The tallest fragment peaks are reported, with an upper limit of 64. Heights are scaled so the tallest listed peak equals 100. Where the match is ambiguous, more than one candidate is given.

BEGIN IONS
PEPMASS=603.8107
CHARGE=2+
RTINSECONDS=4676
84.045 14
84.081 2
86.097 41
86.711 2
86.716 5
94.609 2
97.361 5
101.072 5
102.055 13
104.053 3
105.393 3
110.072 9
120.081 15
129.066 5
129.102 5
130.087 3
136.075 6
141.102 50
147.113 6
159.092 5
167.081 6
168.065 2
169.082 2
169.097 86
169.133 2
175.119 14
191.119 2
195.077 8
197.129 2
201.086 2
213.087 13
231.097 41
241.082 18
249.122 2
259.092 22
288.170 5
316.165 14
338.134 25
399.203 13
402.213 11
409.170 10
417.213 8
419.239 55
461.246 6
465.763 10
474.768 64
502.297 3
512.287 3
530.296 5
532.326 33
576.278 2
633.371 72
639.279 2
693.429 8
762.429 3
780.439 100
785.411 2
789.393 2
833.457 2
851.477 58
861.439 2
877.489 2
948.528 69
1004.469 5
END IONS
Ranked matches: {"EEPAFTLPFR": "very strong, 99%"}
Mods: none
Chemical formula: C57H83N13O16
Monoisotopic mass: 1205.6081 Da
Error: -1.0 ppm
Explained intensity: 84%
Protein match: Ribosomal RNA small subunit methyltransferase H (rsmH, A1AZK1)
Protein positions: 264-273
Stretches of unproven order: P8-F9
Fragment assignments:
* 780.439 = y6
* 169.097 = PA internal
* 633.371 = y5
* 948.528 = y8
* 474.768 = y8^2
* 851.477 = y7
* 419.239 = y3
* 141.102 = PA-CO internal
* 231.097 = a2
* 86.097 = immonium L/I
* 532.326 = y4
* 338.134 = b3-H2O
* 259.092 = b2
* 241.082 = b2-H2O
* 120.081 = immonium F
* 175.119 = y1
* 84.045 = immonium E-H2O
* 316.165 = PAF internal
* 102.055 = a1
* 402.213 = y3-NH3
* 465.763 = y8-H2O^2
* 409.170 = b4-H2O
* 417.213 = PAFT internal
* 530.296 = PAFTL internal
* 762.429 = y6-H2O
* 249.122 = FT internal

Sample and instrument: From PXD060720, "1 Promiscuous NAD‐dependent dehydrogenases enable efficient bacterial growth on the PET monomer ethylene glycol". The analysed material came from Paracoccus denitrificans SD1. Sample conditions: material: cells. Proteins were digested with trypsin. Instrument: Orbitrap Exploris 480, HCD.